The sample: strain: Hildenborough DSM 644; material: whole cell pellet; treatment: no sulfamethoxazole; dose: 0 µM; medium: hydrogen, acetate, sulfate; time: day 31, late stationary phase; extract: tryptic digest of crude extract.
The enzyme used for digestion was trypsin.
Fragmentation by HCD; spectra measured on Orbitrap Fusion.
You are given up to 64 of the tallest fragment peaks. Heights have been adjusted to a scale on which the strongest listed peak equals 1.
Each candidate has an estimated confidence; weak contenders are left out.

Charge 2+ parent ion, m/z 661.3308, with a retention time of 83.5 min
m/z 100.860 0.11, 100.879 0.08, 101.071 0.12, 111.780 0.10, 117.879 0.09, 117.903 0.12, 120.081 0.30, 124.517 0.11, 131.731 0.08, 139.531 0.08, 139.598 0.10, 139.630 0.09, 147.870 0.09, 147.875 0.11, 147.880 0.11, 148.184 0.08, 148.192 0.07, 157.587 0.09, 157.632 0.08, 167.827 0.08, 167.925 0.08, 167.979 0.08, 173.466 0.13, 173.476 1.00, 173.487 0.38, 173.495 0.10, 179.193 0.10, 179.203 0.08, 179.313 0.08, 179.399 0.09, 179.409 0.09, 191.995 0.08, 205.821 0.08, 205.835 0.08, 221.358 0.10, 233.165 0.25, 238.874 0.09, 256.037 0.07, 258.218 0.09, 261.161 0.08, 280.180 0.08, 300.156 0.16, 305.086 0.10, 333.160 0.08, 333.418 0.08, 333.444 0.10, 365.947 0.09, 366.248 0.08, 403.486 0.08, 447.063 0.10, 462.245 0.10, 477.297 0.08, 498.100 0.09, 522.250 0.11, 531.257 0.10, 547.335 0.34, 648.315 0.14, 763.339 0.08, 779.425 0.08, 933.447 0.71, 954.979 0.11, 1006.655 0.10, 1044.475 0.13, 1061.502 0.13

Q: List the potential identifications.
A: LFQGLDADTWR (0.99)

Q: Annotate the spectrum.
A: y3 = 462.25 | y5 = 648.32 | y6 = 763.34 | y8 = 933.45 | y9 = 1061.50 | y9 2+ = 531.26 | b2 = 261.16 | y9-NH3 = 1044.48 | y9-H2O 2+ = 522.25 | a2 = 233.17 | internal LDA = 300.16 | internal FQG = 333.16 | imm. Q = 101.07 | imm. F = 120.08